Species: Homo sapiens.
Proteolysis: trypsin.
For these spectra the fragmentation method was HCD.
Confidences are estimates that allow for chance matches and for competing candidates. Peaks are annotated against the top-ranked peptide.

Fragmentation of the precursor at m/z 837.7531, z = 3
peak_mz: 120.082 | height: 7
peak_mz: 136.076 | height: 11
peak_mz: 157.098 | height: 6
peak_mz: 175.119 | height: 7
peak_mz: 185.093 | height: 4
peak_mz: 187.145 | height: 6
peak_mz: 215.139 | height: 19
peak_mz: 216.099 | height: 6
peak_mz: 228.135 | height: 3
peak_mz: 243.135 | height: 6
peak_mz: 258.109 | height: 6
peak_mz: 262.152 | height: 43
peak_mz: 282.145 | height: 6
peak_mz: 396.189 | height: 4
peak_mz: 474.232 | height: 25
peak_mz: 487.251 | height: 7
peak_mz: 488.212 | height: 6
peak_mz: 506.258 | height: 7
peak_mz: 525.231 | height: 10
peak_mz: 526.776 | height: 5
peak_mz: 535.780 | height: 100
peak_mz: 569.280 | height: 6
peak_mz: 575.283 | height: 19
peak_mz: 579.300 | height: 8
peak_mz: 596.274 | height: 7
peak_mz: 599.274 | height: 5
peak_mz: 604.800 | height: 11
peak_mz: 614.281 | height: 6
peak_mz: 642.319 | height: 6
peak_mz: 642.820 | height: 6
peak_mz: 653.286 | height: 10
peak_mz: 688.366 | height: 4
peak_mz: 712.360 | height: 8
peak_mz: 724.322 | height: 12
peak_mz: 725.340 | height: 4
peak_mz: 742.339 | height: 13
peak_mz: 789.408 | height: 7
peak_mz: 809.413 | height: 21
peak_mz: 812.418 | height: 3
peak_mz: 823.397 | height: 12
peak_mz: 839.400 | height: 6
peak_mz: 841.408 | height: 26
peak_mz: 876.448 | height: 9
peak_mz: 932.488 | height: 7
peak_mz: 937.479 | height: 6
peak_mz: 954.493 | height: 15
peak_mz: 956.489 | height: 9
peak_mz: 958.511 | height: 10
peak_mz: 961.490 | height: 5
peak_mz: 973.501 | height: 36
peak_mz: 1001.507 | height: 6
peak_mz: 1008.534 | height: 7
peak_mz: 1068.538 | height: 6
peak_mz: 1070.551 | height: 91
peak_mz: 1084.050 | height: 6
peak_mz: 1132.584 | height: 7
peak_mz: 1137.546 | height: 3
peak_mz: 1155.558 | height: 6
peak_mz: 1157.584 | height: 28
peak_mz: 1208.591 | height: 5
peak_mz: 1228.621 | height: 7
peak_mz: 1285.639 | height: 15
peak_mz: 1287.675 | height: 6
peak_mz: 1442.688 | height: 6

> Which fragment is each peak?
175.119 [y(1) +R]; 262.152 [y(2) +S]; 474.232 [y(4) +PD]; 575.283 [y(5) +T]; 688.366 [y(6) +L]; 789.408 [y(7) +T]; 876.448 [y(8) +S]; 973.501 [y(9) +P]; 487.251 [y(9) 2+]; 1070.551 [y(10) +P]; 535.780 [y(10) 2+]; 1157.584 [y(11) +S]; 579.300 [y(11) 2+]; 1228.621 [y(12) +A]; 1285.639 [y(13) +G]; 243.135 [b(2) +EI]; 614.281 [b(7)]; 742.339 [b(9) +GA]; 841.408 [b(10) +V]; 954.493 [b(11) +I]; 1068.538 [b(13) +GG]; 1155.558 [b(14) +S]; 526.776 [y(10)-H2O 2+]; 282.145 [b(3)-H2O]; 396.189 [b(5)-H2O]; 525.231 [b(6)-H2O]; 596.274 [b(7)-H2O]; 653.286 [b(8)-H2O]; 724.322 [b(9)-H2O]; 823.397 [b(10)-H2O]; 1208.591 [b(15)-H2O]; 215.139 [a(2)]; 157.098 [SP-CO internal]; 185.093 [SP internal]; 216.099 [GSA internal]; 228.135 [IGG internal]; 258.109 [GEA internal]

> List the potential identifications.
EIGGGEAGAVIGGSAGASPPSTLTPDSR
Conf.: confident

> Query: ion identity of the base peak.
The annotation at m/z 535.780 is y(10) 2+, which stands for the last 10 residues (PPSTLTPDSR), charge 2+.